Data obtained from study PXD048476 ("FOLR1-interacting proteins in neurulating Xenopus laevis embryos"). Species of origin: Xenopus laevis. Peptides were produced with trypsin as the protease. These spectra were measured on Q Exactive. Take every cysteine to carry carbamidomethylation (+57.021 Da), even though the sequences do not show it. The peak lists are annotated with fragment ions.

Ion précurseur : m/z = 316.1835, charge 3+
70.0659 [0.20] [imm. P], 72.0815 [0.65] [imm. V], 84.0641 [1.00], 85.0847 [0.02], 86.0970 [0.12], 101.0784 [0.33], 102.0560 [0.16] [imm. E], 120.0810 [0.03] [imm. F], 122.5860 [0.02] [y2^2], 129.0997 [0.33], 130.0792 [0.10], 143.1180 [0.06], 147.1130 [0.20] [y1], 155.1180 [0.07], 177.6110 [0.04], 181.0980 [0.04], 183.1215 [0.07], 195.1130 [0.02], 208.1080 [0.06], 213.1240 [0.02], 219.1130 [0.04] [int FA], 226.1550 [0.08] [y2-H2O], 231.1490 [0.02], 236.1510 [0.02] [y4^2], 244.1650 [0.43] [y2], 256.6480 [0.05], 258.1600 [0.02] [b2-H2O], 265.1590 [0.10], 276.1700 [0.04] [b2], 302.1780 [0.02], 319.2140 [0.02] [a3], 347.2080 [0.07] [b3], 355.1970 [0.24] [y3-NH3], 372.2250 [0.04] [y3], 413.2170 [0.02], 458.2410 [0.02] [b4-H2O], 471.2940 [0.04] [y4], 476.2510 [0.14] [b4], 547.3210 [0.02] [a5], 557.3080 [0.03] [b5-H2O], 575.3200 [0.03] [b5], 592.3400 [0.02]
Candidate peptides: {"KFAEVQPK": "99%"}
Mods: none; Molecular formula: C44H71N11O12; Intensity explained: 50%; Backbone bonds with an ion: 6 of 7